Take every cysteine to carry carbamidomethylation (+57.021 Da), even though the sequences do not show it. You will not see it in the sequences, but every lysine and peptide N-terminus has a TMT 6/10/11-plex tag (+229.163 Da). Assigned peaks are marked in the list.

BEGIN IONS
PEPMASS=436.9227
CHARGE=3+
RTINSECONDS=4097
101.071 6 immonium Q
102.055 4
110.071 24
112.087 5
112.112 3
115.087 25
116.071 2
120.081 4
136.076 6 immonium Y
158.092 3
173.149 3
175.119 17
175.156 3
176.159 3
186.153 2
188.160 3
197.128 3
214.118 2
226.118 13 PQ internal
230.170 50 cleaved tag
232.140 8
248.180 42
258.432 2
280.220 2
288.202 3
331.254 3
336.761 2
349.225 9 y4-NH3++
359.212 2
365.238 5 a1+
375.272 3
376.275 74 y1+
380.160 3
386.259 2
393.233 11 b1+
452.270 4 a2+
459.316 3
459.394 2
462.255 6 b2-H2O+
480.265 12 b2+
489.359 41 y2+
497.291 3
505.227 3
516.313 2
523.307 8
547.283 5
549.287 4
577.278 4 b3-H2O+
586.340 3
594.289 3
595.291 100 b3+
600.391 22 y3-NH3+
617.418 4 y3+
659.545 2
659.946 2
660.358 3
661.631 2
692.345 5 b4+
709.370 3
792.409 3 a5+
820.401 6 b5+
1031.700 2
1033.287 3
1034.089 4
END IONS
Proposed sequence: YSDPQIK
How sure: confident, 99%
Close rivals: none in contention
Elemental formula: C54[13C]8H99N11[15N]2O17
Explained intensity: 62%
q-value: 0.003
Residues the ladder does not order: none

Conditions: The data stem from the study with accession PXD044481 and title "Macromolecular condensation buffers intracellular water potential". Sample origin: Mus musculus. Digestion protease: trypsin. MS2 spectra: HCD, acquired on Q Exactive.